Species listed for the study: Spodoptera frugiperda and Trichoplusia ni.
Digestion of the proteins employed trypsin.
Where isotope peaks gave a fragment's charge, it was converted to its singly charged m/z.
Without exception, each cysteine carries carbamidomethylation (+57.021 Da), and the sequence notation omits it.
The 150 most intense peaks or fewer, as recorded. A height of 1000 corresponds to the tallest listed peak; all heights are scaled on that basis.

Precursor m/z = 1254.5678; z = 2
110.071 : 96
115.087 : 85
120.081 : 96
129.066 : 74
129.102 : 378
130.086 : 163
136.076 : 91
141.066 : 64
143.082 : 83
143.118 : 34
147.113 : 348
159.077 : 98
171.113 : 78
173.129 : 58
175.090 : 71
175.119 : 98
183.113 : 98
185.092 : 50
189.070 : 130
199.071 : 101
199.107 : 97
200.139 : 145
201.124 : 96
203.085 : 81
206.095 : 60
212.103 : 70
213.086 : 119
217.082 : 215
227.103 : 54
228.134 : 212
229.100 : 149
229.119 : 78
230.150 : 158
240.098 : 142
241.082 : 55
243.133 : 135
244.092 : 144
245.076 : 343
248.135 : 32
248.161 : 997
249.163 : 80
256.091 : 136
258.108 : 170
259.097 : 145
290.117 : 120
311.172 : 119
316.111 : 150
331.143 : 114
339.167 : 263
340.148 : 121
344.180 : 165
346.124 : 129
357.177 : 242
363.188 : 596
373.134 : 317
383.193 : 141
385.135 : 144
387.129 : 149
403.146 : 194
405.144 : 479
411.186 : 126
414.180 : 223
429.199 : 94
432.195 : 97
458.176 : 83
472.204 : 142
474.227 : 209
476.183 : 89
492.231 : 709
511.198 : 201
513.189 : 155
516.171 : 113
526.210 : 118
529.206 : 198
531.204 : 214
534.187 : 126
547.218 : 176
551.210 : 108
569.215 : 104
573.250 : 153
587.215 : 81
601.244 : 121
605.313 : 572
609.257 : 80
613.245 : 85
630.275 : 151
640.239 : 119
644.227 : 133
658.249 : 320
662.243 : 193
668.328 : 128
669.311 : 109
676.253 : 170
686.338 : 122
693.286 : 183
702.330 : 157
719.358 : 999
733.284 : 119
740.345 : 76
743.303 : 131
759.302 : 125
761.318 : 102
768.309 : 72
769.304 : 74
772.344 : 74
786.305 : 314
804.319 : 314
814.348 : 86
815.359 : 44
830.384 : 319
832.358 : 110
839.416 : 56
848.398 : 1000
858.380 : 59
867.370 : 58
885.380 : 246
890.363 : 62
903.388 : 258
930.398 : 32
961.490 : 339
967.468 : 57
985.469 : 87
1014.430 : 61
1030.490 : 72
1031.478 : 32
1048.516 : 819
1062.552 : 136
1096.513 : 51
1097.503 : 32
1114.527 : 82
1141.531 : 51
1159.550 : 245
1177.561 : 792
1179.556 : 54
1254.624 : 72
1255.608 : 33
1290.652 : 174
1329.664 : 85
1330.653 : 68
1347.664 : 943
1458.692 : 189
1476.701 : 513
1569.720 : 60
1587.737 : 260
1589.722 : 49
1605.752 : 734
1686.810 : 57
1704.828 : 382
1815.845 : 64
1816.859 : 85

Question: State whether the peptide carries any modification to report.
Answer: No.

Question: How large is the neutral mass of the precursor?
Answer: M = (m/z − 1.00728) × 2 = 2507.121 Da.

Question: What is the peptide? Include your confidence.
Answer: AAMGTDEQVEEGIESIENLEDTK, probability 0.99

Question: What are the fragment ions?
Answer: a2 at 115.087, y1-H2O at 129.102, y1-NH3 at 130.086, internal-GT-H2O at 141.066, b2 at 143.082, internal-GI-CO at 143.118, y1 at 147.113, internal-GT at 159.077, internal-GI at 171.113, internal-SI-CO at 173.129, internal-AM-CO at 175.090, internal-SI-H2O at 183.113, internal-MG at 189.070, internal-TD-H2O at 199.071, internal-QV-CO at 200.139, internal-SI at 201.124, internal-AM at 203.085, internal-TD at 217.082, internal-QV at 228.134, internal-VE at 229.119, y2-H2O at 230.150, internal-EQ-H2O at 240.098, internal-IE at 243.133, internal-EN at 244.092, internal-DE at 245.076, y2 at 248.161, y2 13C at 249.163, internal-EQ at 258.108, internal-MGT at 290.117, internal-EEG at 316.111, b4 at 331.143, internal-EQV-H2O at 339.167, internal-TDE at 346.124, internal-EQV at 357.177, y3 at 363.188, internal-DEQ at 373.134, internal-GTDE at 403.146, internal-MGTD at 405.144, b5-H2O at 414.180, internal-EEGI at 429.199, b5 at 432.195, internal-DEQV at 472.204, y4 at 492.231, b6-H2O at 529.206, b6 at 547.218, y5 at 605.313, b7-H2O at 658.249, y6-NH3 at 702.330, y6 at 719.358, b8-H2O at 786.305, b8 at 804.319, y7-H2O at 830.384, y7 at 848.398, b9-H2O at 885.380, b9 at 903.388, y8 at 961.490, y9 at 1048.516, y10-H2O at 1159.550, y10 at 1177.561, y11 at 1290.652, y12-H2O at 1329.664, y12 at 1347.664, y13-H2O at 1458.692, y13 at 1476.701, y14-H2O at 1587.737, y14 at 1605.752, y15-H2O at 1686.810, y15 at 1704.828, y16-NH3 at 1815.845, y16-NH3 13C at 1816.859